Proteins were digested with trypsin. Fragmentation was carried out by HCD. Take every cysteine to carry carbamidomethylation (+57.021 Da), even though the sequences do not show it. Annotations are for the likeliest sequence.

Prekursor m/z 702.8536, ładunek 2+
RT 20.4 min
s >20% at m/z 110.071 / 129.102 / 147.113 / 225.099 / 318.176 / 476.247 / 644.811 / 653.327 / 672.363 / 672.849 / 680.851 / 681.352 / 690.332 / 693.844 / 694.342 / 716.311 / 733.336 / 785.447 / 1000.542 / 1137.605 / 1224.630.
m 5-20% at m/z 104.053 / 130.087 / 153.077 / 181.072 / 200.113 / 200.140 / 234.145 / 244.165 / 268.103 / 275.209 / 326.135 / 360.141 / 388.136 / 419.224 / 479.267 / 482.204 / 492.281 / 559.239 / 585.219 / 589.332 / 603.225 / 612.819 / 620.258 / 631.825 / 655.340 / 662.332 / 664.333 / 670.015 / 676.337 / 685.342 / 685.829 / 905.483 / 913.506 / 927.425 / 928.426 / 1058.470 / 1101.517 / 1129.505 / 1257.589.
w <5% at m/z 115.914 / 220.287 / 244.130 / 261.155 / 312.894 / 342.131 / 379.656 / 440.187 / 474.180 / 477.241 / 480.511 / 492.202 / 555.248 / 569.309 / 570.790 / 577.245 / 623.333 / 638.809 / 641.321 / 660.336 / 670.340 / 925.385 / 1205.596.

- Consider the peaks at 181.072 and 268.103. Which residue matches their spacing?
  The separation is 87.031, consistent with serine (S) at residue mass 87.032.

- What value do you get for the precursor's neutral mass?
  By the relation M = (m/z − 1.00728) × 2, M is 1403.693 Da.

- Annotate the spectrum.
  m/z 110.071: imm. H
m/z 129.102: y1-18
m/z 130.087: y1-17
m/z 147.113: y1
m/z 153.077: a1
m/z 181.072: b1
m/z 225.099: internal SH
m/z 244.130: y2-17
m/z 261.155: y2
m/z 268.103: b2
m/z 318.176: y3
m/z 419.224: y4
m/z 440.187: internal SHSQ
m/z 474.180: b4-18
m/z 476.247: y5
m/z 569.309: y11^2
m/z 603.225: b5-17
m/z 612.819: y12^2
m/z 620.258: b5
m/z 655.340: y7-17
m/z 672.363: y7
m/z 693.844: parent-18^2
m/z 694.342: parent-17^2
m/z 716.311: b6-17
m/z 733.336: b6
m/z 785.447: y8
m/z 913.506: y9
m/z 1000.542: y10
m/z 1137.605: y11
m/z 1224.630: y12

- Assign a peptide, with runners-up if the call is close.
  [Carbamyl]-HSHSQLPVGTGNK (confidence 0.99)

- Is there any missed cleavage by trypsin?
  None were missed.

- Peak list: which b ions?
  b1, b2, b5 and b6.

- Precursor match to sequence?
  Theoretical m/z 702.8526; mass error +1.5 ppm.